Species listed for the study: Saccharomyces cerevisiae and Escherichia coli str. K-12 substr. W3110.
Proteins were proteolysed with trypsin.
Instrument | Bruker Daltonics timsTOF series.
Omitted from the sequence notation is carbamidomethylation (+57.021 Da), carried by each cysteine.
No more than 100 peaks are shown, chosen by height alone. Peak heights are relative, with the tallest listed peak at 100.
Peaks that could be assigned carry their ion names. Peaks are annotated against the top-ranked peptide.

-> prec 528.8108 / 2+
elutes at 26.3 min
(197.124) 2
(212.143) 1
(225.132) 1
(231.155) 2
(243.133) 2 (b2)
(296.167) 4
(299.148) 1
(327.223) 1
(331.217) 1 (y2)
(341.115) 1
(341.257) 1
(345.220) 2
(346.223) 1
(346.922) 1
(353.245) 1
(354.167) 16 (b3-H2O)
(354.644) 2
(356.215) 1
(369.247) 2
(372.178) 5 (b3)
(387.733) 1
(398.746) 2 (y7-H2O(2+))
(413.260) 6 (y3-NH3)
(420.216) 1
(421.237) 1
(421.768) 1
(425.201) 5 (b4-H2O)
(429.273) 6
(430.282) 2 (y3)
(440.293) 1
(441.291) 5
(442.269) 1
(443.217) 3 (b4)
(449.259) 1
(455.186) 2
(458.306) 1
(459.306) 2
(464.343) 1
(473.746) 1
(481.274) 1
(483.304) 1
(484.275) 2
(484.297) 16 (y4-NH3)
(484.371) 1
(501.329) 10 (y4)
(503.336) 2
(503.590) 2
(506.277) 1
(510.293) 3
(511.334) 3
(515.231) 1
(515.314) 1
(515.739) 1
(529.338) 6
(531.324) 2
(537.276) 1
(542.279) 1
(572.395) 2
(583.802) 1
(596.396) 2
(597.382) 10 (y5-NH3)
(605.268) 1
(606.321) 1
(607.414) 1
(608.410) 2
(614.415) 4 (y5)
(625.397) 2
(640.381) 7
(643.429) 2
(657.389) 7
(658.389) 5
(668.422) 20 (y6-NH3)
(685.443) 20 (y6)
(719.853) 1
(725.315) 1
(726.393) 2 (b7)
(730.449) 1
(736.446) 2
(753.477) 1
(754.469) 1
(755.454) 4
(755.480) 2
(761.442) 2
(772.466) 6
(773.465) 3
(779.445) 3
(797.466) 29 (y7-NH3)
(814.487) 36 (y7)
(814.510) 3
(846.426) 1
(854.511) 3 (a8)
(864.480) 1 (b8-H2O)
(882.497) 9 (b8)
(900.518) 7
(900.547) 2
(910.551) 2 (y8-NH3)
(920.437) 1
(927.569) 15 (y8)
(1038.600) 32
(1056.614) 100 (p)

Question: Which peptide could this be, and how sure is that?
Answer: EIEAIAVRR, 0.99

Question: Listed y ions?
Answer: y2, y3, y4, y5, y6, y7 and y8.

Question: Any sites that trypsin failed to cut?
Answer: 1 altogether: after R8.

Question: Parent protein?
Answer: 2-iminobutanoate/2-iminopropanoate deaminase (ridA, P0AF93, Escherichia coli), residues 120 to 128.

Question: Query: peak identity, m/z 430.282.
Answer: The peak at m/z 430.282 belongs to y3, i.e. the last 3 residues (VRR), charge 1+.